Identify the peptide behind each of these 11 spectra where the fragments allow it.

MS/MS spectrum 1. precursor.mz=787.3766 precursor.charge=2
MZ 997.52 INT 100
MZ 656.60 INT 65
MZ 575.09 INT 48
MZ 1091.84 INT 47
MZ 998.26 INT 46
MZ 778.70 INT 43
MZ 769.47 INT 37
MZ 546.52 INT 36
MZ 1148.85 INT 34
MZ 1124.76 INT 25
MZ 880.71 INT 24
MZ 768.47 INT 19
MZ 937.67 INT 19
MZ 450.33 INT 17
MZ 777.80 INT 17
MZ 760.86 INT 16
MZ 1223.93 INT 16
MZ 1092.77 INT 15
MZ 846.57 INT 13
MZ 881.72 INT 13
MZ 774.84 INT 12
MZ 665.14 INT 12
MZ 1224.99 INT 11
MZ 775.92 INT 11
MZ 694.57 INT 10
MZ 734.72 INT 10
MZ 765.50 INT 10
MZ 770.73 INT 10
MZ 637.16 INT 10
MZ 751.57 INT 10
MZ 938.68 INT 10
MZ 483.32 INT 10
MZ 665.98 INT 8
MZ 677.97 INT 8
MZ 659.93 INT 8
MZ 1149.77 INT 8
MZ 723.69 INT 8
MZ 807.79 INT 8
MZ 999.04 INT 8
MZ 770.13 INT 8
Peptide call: DFYGPGGPYAVFAGR (90%)
Observed mass: 1572.739 Da; Order not shown by the fragments: D1-F2, P5-G6, P8-V11, F12-R15
Annotated peaks: 450.33 (y4), 483.32 (b4), 546.52 (y11^2+), 575.09 (y12^2+), 656.60 (y13^2+), 694.57 (b7), 778.70 (precursor-H2O^2+), 880.71 (y8), 881.72 (y8 isotope), 937.67 (y9), 938.68 (y9 isotope), 1091.84 (y11), 1092.77 (y11 isotope), 1124.76 (b11), 1148.85 (y12), 1149.77 (y12 isotope)

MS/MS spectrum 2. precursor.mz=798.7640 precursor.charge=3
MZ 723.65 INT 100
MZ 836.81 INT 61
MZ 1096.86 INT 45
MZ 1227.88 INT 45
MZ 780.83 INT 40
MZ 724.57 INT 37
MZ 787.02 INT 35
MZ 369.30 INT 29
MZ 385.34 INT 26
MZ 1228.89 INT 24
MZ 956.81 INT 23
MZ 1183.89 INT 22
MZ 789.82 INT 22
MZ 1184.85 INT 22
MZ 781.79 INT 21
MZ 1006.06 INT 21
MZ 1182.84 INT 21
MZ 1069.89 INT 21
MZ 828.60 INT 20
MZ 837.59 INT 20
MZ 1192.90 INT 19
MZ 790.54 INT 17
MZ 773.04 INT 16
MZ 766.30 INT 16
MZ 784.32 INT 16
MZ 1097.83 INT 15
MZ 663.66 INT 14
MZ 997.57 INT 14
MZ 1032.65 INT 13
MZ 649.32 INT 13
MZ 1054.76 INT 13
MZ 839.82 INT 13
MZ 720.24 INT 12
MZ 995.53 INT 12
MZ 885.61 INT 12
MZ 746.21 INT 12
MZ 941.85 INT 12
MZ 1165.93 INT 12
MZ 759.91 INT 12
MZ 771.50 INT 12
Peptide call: ETTPQNSVVIIDM(+15.99)NLPLQPLR (90%)
Observed mass: 2393.270 Da; Order not shown by the fragments: E1-V9, D12-L15, P16-L17, P19-R21
Annotated peaks: 385.34 (y3), 663.66 (y11^2+), 720.24 (y12^2+), 723.65 (y6), 724.57 (y6 isotope), 836.81 (y7 or b15^2+), 941.85 (b17^2+), 956.81 (b9), 1069.89 (b10), 1182.84 (b11)

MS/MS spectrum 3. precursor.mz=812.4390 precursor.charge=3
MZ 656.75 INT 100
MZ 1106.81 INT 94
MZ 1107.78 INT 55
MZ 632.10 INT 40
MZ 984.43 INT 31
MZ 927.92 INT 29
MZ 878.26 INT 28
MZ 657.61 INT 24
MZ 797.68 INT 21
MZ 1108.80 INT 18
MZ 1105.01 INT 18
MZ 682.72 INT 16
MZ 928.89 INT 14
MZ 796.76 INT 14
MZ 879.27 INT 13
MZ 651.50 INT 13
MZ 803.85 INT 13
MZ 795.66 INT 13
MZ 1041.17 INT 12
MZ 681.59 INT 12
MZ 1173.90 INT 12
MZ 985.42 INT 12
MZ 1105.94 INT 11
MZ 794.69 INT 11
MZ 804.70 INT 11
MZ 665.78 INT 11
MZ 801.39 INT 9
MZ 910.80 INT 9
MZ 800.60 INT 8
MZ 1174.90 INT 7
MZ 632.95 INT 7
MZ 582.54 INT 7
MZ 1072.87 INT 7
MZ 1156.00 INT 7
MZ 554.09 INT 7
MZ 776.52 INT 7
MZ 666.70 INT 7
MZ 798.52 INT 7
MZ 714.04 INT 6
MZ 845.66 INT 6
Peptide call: GAVGALLVYDITRPVTYENVER (90%)
Protein match: Rab family GTPase (Rab11;A1b-1, D8RE14); Protein positions: 84-105; Observed mass: 2434.295 Da; Order not shown by the fragments: G1-V3, G4-L6, D10-I11, T16-R22
Annotated peaks: 554.09 (y9^2+), 582.54 (b7), 632.10 (y10^2+), 656.75 (y16^3+ or b13-H2O^2+), 665.78 (b13^2+), 681.59 (b8), 682.72 (y11^2+), 714.04 (b14^2+), 796.76 (y13^2+), 878.26 (y14^2+), 910.80 (y7), 927.92 (y15^2+), 984.43 (y16^2+), 1072.87 (b11), 1105.01 (y19^2+), 1106.81 (y9), 1107.78 (y9 isotope), 1173.90 (b12), 1174.90 (b12 isotope)

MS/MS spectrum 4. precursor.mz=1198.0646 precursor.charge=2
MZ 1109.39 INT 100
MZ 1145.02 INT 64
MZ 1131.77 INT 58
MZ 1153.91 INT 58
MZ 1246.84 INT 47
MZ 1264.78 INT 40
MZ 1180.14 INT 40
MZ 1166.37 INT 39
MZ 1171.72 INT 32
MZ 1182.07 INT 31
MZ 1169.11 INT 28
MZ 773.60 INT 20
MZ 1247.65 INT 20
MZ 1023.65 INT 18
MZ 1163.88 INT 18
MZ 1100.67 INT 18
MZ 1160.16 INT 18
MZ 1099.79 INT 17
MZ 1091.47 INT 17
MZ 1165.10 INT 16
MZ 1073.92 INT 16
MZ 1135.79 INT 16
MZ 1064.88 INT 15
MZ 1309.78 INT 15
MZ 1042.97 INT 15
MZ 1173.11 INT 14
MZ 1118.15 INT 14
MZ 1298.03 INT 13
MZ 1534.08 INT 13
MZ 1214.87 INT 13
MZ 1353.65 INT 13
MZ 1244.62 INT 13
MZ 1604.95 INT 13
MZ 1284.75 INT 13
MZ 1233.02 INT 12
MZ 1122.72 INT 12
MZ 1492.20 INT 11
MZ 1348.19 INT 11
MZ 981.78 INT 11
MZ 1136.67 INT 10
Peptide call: NALTGATGSSSDTTPTAAANATTTAAA (60%); or other (40%)
Observed mass: 2394.115 Da
Annotated peaks: 773.60 (b9), 1131.77 (y13), 1163.88 (b13), 1214.87 (y14-H2O), 1233.02 (y14), 1246.84 (b14-H2O), 1247.65 (b14-H2O isotope), 1264.78 (b14), 1604.95 (b18)

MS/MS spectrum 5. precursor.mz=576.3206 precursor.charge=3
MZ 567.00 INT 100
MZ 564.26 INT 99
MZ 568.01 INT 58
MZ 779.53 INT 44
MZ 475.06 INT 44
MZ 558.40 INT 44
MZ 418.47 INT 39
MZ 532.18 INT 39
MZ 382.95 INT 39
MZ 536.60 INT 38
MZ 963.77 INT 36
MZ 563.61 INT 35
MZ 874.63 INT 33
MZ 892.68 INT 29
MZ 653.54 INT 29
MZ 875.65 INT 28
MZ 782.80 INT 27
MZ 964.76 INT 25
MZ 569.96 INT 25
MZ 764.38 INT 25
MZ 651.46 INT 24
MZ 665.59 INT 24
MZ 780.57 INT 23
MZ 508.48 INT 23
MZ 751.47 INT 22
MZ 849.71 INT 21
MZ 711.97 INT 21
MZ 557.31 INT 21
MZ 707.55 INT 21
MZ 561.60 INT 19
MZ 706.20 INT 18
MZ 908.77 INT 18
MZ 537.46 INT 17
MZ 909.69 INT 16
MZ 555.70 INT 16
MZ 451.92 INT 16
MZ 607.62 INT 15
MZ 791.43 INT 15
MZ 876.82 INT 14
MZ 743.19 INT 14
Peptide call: KSHGQILAINEIFEK (90%)
Protein match: 60S ribosomal protein L18a (SELMODRAFT_227198, D8QN40); Protein positions: 54-68; Observed mass: 1725.940 Da; Order not shown by the fragments: K1-I6, I12-K15
Annotated peaks: 382.95 (b7^2+), 418.47 (b8^2+), 475.06 (b9^2+), 532.18 (b10^2+), 536.60 (y4), 537.46 (y4 isotope), 651.46 (b6), 665.59 (y5), 779.53 (y6), 780.57 (y6 isotope), 892.68 (y7), 963.77 (y8), 964.76 (y8 isotope)

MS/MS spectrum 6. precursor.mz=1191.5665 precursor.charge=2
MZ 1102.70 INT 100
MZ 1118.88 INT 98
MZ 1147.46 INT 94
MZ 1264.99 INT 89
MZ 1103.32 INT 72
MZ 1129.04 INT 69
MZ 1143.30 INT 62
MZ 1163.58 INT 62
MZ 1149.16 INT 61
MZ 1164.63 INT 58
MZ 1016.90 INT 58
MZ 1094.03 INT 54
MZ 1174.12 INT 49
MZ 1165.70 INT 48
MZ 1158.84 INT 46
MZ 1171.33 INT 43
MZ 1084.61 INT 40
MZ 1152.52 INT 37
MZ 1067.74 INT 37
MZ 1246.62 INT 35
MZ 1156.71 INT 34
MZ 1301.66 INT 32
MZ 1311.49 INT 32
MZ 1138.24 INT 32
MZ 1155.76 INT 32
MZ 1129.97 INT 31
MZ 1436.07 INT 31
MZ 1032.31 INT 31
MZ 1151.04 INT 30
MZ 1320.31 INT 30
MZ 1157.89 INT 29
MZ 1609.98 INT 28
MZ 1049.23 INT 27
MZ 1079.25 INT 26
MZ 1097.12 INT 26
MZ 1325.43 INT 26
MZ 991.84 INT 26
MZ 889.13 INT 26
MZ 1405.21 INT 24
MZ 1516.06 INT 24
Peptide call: NALTGATGSSSDTTPTAAATATTTAAA (60%); or other (40%)
Observed mass: 2381.118 Da
Annotated peaks: 1118.88 (y13), 1163.58 (b13), 1264.99 (b14), 1436.07 (y16), 1516.06 (b17-H2O), 1609.98 (y18)

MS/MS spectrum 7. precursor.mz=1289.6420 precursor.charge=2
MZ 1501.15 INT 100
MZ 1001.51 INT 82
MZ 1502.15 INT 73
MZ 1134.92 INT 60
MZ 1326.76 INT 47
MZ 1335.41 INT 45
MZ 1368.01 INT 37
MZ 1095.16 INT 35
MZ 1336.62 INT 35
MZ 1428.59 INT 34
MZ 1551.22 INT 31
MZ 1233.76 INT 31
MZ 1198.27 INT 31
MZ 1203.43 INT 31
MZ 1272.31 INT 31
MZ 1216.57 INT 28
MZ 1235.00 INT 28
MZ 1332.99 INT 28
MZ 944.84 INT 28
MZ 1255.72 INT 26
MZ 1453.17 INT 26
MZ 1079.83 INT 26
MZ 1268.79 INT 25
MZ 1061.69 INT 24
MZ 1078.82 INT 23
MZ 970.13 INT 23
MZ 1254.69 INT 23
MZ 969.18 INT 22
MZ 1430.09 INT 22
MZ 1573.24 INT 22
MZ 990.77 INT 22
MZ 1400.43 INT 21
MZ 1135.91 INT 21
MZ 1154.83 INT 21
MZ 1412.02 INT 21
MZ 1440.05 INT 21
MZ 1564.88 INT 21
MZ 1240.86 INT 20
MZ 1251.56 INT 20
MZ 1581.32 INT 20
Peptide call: SLYSEANQNAPAVVFIDELDAVGR (60%); or other (40%)
Observed mass: 2577.269 Da
Annotated peaks: 990.77 (b9-NH3), 1061.69 (b10-NH3), 1078.82 (b10), 1134.92 (y10), 1135.91 (y10 isotope), 1233.76 (y11), 1332.99 (y12), 1501.15 (y14), 1502.15 (y14 isotope)

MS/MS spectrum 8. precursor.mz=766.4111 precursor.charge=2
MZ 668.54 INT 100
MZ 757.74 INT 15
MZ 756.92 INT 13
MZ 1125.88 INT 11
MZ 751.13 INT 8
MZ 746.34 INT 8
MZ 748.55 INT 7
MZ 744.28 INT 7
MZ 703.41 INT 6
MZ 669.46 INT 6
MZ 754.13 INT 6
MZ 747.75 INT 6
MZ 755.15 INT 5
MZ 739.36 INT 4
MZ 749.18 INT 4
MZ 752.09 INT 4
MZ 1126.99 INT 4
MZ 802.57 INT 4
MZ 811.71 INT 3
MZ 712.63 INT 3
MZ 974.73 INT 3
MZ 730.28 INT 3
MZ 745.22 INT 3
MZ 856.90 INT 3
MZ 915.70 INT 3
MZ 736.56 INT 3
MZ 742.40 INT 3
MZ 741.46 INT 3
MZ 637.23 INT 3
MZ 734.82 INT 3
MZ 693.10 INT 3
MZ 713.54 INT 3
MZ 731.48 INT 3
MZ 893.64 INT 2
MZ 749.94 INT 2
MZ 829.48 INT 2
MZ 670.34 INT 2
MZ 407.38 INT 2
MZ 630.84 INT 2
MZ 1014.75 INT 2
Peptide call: TGM(+15.99)TPILVATDVAAR (90%)
Observed mass: 1530.808 Da; Order not shown by the fragments: T1-T4, P5-I6, A9-R15
Annotated peaks: 407.38 (b4), 703.41 (y7), 757.74 (precursor-H2O^2+), 802.57 (y8), 829.48 (b8), 915.70 (y9), 1125.88 (y11), 1126.99 (y11 isotope)

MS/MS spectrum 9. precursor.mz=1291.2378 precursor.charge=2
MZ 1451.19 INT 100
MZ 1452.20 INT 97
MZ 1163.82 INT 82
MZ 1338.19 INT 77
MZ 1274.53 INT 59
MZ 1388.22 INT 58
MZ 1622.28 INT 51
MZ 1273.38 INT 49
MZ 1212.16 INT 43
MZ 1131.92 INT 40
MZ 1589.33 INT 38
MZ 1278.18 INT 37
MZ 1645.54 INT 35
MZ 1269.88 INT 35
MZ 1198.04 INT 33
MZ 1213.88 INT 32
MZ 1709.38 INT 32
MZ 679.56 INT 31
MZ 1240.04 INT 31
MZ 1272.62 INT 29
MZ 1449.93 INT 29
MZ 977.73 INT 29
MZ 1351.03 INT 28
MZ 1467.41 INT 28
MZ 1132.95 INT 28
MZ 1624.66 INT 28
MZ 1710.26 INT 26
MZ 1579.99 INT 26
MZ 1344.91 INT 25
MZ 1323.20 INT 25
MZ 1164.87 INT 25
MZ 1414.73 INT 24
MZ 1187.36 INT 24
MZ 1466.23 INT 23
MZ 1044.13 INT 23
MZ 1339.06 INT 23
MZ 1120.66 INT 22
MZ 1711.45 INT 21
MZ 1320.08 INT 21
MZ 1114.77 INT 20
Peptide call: IVLQNSAFSGNPNLQNLLILTAIK (60%); or other (40%)
Observed mass: 2580.461 Da
Annotated peaks: 1114.77 (b11-NH3), 1131.92 (b11), 1132.95 (b11 isotope), 1240.04 (y11), 1451.19 (y13), 1452.20 (y13 isotope), 1622.28 (y15), 1709.38 (y16), 1710.26 (y16 isotope)

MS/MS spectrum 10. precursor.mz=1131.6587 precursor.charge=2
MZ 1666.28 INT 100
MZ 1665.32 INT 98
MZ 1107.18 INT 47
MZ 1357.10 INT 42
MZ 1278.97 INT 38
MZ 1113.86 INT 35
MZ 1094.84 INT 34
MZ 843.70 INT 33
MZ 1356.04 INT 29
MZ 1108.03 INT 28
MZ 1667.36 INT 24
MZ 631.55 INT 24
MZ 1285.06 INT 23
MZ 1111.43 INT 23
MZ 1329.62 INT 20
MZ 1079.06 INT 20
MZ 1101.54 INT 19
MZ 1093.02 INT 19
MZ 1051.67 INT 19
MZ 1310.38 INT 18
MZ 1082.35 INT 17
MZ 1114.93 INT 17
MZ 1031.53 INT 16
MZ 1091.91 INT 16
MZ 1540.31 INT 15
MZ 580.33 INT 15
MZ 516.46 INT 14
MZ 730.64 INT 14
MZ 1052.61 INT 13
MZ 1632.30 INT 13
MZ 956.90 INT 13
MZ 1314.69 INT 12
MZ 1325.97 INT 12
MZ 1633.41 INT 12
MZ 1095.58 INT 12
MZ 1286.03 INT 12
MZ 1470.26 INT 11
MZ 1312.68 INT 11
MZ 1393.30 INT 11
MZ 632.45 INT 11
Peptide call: QIVDAAPVIASQLLLVDEVIR (90%)
Observed mass: 2261.303 Da; Order not shown by the fragments: Q1-A6, P7-I9, S11-L13, E18-R21
Annotated peaks: 516.46 (y4), 631.55 (y5), 632.45 (y5 isotope), 730.64 (y6), 843.70 (y7), 956.90 (y8), 1278.97 (a13), 1285.06 (y11), 1286.03 (y11 isotope), 1356.04 (y12), 1632.30 (b16), 1633.41 (b16 isotope), 1665.32 (y15), 1666.28 (y15 isotope)

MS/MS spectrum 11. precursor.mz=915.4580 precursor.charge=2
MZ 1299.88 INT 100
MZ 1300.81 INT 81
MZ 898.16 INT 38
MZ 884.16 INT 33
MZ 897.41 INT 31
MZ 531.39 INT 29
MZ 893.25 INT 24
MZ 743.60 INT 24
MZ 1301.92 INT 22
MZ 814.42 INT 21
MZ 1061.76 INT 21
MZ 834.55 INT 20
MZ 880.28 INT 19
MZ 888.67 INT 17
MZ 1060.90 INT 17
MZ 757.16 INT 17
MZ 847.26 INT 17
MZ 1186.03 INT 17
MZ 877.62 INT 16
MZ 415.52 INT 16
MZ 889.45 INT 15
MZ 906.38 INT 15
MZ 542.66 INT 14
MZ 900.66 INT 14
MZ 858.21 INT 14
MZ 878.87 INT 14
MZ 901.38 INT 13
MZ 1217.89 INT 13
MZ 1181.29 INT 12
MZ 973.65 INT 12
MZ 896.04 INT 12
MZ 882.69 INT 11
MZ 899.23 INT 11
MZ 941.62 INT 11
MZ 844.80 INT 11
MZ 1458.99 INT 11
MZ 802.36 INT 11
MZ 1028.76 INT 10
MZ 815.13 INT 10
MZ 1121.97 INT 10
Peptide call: FAVAAAPAASETPADAAGGGK (90%)
Protein match: 60S acidic ribosomal protein P0 (SELMODRAFT_437282, D8QPV7); Protein positions: 278-298; Observed mass: 1828.901 Da; Order not shown by the fragments: F1-V3, P7-A9, P13-K21
Annotated peaks: 531.39 (b6), 743.60 (y9), 757.16 (y18^2+), 844.80 (y10), 973.65 (y11), 1060.90 (y12), 1299.88 (y15), 1300.81 (y15 isotope)

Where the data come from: This sample is of Selaginella moellendorffii origin. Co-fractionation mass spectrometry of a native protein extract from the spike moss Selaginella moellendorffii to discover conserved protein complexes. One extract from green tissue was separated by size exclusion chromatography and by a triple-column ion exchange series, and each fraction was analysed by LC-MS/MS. Peptides were produced with trypsin as the protease. Acquisition was done on Orbitrap Fusion Lumos. MS2 resolution: low (0.5 m/z tolerance).